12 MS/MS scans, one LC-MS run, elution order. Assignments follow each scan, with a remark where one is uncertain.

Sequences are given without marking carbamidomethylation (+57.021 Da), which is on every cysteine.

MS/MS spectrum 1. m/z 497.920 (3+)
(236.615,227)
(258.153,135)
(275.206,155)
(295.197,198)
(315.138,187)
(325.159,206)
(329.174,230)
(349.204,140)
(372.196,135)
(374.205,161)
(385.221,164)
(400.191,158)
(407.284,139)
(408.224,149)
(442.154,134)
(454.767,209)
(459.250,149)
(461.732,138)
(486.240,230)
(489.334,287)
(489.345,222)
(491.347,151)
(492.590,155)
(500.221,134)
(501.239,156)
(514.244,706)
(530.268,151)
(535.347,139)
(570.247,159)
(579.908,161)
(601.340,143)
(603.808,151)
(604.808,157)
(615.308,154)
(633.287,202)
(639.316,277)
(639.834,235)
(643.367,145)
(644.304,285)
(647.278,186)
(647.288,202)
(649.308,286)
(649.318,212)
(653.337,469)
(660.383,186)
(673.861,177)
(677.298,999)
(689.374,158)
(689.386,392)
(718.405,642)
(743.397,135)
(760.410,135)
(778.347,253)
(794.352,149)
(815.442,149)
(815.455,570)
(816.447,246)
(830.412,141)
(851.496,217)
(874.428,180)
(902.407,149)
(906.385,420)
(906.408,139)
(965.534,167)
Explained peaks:
372.196: a3+
400.191: b3+
408.224: y8++
486.240: a4+
514.244: b4+
677.298: b5+
718.405: y7+
815.455: y8+
902.407: b8+
Best hit: RDQNYPGAIAIHH (confidence 50%)

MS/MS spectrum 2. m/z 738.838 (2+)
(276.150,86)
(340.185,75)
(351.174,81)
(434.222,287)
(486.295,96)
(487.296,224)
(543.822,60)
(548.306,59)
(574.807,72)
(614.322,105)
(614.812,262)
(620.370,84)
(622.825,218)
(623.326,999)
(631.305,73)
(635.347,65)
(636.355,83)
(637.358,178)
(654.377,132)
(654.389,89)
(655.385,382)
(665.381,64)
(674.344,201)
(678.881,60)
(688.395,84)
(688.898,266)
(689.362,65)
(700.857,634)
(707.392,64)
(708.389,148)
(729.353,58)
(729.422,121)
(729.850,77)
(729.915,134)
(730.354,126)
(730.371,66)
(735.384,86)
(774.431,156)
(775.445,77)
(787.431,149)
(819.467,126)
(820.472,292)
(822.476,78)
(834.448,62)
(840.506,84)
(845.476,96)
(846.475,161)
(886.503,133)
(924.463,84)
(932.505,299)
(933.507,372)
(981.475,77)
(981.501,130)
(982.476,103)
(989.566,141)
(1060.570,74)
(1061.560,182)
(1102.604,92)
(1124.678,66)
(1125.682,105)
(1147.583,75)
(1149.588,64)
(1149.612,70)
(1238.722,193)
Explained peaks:
924.463: y7+
981.475: y8+
982.476: y8+ isotope
Best hit: DTFMGFQDVCKK selected as M+1 (confidence 60%)

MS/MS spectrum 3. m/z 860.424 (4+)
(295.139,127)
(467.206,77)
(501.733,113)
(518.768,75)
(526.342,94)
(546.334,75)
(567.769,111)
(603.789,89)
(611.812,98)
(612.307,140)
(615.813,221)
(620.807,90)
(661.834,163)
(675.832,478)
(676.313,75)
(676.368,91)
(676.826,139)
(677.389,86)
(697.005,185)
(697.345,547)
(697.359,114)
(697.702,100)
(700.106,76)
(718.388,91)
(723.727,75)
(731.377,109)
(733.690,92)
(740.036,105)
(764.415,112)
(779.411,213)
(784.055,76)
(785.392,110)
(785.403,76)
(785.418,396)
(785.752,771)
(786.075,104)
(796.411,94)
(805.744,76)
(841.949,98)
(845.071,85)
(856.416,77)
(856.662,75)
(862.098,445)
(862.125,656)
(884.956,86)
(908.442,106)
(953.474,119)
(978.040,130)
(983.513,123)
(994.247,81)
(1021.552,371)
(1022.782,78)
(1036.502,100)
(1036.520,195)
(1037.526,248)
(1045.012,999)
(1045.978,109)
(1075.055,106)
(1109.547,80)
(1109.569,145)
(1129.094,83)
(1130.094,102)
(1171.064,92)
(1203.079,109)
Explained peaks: -
Best hit: unassigned

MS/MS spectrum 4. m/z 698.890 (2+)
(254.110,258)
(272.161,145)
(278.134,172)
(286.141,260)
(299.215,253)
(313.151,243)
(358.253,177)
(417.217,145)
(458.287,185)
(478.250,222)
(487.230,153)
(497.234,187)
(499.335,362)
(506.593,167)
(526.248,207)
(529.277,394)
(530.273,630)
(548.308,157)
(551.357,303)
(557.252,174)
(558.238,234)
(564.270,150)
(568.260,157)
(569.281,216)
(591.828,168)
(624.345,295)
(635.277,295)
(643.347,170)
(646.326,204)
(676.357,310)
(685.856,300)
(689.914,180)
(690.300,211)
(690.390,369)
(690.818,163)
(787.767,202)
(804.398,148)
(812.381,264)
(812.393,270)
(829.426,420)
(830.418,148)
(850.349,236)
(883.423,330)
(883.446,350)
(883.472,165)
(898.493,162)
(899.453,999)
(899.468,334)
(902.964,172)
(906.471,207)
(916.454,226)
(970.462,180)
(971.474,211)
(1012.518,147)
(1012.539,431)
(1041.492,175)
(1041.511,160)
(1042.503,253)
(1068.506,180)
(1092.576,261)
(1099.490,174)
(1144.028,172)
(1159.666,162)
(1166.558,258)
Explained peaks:
272.161: b3+
529.277: y4+
551.357: b6-H2O+
624.345: y5-H2O+
690.390: precursor-NH3++
899.453: y8+
1012.539: y9+
Best hit: TVAIIAEGIPERQ (confidence 50%)

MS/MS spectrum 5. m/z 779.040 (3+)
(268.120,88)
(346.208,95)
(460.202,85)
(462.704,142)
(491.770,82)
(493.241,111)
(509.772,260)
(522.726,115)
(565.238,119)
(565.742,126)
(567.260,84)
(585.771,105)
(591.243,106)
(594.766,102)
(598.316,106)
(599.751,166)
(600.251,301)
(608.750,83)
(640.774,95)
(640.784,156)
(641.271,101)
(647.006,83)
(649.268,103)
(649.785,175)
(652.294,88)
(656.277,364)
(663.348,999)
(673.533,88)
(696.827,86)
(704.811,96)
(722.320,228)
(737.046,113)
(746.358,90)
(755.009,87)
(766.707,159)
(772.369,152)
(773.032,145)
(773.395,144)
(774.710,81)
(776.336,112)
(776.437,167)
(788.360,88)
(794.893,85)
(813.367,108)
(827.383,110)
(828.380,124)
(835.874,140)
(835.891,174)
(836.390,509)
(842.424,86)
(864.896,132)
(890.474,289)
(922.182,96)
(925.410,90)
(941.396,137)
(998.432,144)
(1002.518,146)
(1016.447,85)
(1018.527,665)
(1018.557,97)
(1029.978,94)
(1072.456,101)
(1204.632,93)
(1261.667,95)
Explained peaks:
346.208: y3+
462.704: b9-NH3++
493.241: y4+
509.772: y9++
565.238: b11++
565.742: b11++ isotope
599.751: b12-H2O++
600.251: b12-NH3++
608.750: b12++
649.785: b13-NH3++
656.277: b6+
663.348: y6+
722.320: b14++
772.369: precursor-H2O+++
776.437: y7+
827.383: b16-NH3++
835.891: b16++
836.390: b16++ isotope
890.474: y8+
941.396: b9+
1018.527: y9+
1029.978: b20++
1072.456: b10+
1204.632: y11+
1261.667: y12+
Best hit: EHGAFNPSTMGSVQNIGLM[Oxidation]AQK selected as M+2 (confidence 99%)
Mods: oxidation on M19
Molecular formula: C98H157N29O33S2
Calculated monoisotopic mass: 2332.0940 Da

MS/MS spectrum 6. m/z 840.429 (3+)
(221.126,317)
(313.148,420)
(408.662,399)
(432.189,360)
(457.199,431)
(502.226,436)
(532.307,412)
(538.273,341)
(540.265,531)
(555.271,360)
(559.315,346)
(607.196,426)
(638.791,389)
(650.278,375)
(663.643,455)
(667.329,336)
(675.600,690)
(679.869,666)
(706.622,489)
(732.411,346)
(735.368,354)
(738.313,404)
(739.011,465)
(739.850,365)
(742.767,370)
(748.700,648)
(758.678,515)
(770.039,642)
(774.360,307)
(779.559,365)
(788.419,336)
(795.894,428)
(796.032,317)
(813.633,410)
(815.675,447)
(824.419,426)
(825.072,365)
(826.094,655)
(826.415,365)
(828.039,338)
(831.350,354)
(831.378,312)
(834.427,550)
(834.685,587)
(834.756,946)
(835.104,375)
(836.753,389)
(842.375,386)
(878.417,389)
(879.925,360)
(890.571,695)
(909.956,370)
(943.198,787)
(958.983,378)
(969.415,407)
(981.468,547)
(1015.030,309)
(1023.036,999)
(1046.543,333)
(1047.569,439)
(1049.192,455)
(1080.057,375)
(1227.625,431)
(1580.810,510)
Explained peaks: -
Best hit: unassigned

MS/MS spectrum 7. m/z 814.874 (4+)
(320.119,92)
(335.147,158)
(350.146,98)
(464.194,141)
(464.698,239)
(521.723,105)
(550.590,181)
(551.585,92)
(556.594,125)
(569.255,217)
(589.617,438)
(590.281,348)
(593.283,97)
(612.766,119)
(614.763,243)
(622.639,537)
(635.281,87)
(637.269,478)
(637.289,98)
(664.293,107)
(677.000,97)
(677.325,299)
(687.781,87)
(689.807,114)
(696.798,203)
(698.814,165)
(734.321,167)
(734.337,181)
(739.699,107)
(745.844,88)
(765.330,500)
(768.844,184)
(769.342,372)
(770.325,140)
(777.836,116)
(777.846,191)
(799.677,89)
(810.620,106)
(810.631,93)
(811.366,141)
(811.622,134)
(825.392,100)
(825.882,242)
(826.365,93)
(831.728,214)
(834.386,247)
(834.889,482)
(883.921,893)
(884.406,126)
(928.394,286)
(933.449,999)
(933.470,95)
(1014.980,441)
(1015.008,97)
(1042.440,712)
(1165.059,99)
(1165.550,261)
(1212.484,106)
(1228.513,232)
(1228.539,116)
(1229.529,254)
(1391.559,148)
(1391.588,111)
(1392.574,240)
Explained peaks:
335.147: y2+
464.194: internal YWN
464.698: y7++
521.723: y8++
556.594: b17+++
569.255: b11++
589.617: b18+++
612.766: b12++
614.763: y9++
622.639: b19+++
637.269: y5+
677.000: b20+++
687.781: y10-NH3++
689.807: b14-H2O++
698.814: b14++
734.321: b15++
765.330: y6+
768.844: b16-H2O++
777.846: b16++
810.620: precursor-NH3++++
825.392: b17-H2O++
834.386: b17++
834.889: b17++ isotope
883.921: b18++
928.394: y7+
933.449: b19++
1014.980: b20++
1042.440: y8+
1165.059: b22++
1228.513: y9+
1391.588: y10+
Best hit: LTAHHCGMGTASTAASIVVYWNYQNSTCR (confidence 99%)
Mods: only the fixed ones
Molecular formula: C138H210N42O44S3
Calculated monoisotopic mass: 3255.4648 Da

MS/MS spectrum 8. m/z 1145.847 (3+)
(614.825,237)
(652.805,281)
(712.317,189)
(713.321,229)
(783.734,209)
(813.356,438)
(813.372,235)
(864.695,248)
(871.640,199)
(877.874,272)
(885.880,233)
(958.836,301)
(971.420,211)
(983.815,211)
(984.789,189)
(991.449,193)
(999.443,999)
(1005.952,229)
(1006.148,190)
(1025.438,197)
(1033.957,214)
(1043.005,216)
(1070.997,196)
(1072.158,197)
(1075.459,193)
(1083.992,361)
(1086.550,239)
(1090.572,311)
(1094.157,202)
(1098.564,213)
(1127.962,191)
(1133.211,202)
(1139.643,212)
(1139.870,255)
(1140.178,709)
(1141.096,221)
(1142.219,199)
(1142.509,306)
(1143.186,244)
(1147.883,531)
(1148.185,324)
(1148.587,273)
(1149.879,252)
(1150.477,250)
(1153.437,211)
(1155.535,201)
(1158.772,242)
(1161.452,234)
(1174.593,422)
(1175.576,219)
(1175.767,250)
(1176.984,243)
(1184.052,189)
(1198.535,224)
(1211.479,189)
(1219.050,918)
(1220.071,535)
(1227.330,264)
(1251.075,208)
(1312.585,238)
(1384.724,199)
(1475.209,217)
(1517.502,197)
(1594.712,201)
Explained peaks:
712.317: y6+
813.356: y7+
999.443: y8+
1140.178: precursor-NH3+++
1155.535: y10+
1594.712: b29++
Best hit: AVDAETAEK[Carbamyl]AFKQYANDNGVDGVWTYDDATK (confidence 20%); alternatively AVDAETAEKAFK[Carbamyl]QYANDNGVDGVWTYDDATK (confidence 10%)
Positional isomers that this scan does not fully resolve.

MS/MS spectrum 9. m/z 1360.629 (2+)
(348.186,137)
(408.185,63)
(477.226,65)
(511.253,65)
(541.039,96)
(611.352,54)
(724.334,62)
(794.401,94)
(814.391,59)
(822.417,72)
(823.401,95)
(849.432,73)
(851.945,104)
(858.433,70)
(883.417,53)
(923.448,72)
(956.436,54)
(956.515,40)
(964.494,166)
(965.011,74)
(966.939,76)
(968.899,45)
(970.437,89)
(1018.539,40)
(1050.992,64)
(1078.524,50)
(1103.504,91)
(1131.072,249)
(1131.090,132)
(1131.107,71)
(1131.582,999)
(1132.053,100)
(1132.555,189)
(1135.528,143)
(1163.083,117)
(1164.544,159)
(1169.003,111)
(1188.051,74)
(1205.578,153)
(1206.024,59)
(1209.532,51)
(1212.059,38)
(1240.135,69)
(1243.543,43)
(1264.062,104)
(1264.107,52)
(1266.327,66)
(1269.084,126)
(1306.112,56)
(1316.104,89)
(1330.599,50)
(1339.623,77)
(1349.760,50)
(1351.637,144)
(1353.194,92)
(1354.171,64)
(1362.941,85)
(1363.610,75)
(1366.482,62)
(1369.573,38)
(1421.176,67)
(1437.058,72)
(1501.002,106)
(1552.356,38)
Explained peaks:
348.186: y3+
408.185: b3+
477.226: y4+
794.401: a7+
822.417: b7+
849.432: y8+
923.448: b8+
1078.524: y10+
1205.578: y22++
1351.637: y13+
Best hit: YFPDVTVTW[Dioxidation]EVDGTTQTTGIENSK (confidence 35%)

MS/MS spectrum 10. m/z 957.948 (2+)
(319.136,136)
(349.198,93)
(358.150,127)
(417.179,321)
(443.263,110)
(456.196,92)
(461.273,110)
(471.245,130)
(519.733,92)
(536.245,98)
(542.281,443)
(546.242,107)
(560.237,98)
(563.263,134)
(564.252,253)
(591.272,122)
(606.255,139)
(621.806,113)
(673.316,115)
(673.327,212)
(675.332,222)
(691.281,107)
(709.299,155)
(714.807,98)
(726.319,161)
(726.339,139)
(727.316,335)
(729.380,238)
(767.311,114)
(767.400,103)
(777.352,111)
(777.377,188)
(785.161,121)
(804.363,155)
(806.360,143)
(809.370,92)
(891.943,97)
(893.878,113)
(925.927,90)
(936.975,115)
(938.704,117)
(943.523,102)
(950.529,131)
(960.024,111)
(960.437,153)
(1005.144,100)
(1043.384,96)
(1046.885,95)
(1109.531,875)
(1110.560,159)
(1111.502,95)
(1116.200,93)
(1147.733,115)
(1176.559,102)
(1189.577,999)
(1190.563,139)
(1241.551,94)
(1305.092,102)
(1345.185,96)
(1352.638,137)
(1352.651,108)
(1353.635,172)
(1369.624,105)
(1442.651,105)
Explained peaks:
471.245: b4+
542.281: b5+
673.327: b6+
804.363: b7+
1109.531: y9+
1442.651: y12+
Best hit: DELIAMMPEYDAM[Oxidation]IVR selected as M+2 (confidence 50%); alternatively DELIAMMP[Oxidation]EYDAMIVR selected as M+2 (confidence 5%)
Positional isomers that this scan does not fully resolve.

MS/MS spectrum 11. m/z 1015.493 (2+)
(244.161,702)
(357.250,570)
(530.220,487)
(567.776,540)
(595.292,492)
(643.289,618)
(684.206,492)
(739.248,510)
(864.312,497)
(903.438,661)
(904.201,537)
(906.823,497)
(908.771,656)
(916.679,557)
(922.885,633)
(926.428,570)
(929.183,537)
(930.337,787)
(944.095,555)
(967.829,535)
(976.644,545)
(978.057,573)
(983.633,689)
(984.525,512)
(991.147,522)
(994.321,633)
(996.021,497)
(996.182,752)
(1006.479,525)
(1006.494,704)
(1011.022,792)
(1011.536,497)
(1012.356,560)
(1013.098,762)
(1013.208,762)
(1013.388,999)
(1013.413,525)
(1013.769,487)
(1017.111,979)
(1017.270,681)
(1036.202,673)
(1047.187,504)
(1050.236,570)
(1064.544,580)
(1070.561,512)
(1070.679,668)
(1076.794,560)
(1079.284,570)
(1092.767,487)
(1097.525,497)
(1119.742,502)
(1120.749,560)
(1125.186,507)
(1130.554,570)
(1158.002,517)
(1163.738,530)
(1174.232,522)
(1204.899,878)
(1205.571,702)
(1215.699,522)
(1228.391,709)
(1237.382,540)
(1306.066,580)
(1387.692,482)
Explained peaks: -
Best hit: none found

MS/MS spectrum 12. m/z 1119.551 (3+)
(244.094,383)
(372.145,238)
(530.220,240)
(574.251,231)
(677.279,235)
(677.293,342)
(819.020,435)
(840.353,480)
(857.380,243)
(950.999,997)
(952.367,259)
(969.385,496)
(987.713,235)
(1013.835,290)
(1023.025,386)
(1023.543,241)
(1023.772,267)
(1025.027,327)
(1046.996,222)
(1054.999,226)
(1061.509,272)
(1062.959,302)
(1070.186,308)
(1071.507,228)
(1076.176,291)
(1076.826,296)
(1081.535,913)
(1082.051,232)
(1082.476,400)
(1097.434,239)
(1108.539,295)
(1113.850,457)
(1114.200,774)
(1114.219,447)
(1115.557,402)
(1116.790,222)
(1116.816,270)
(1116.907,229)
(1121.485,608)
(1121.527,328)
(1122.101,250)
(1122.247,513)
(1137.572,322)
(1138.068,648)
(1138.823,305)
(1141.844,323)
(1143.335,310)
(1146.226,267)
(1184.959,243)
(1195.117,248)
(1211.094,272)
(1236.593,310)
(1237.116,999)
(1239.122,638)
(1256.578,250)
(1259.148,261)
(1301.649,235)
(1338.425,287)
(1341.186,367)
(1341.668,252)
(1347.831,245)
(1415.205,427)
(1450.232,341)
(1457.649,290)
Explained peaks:
244.094: b2+
372.145: b3+
530.220: b5+
677.293: b6+
840.353: b7+
950.999: y16++
952.367: b8-NH3+
969.385: b8+
1081.535: y18++
1082.476: b9+
1113.850: precursor-NH3+++
1138.068: y19++
1259.148: y21++
Best hit: DQQSAFYEILNM[Oxidation]PNLNEEQR[Methyl]NGFIQSLK (confidence 10%); alternatively DQQSAFYEILNM[Oxidation]PNLNE[Methyl]EQRNGFIQSLK (confidence 10%); alternatively DQQSAFYEILNM[Oxidation]PNLNEE[Methyl]QRNGFIQSLK (confidence 10%)
Positional isomers that this scan does not fully resolve.

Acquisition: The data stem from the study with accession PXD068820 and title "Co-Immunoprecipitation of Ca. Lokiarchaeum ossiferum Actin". Taxon: Candidatus Lokiarchaeum ossiferum. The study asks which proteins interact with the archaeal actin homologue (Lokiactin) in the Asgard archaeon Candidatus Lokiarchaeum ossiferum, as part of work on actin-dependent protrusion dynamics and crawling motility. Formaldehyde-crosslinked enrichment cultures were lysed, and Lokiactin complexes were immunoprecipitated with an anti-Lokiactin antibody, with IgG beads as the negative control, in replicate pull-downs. The digestion used trypsin. Run on timsTOF HT.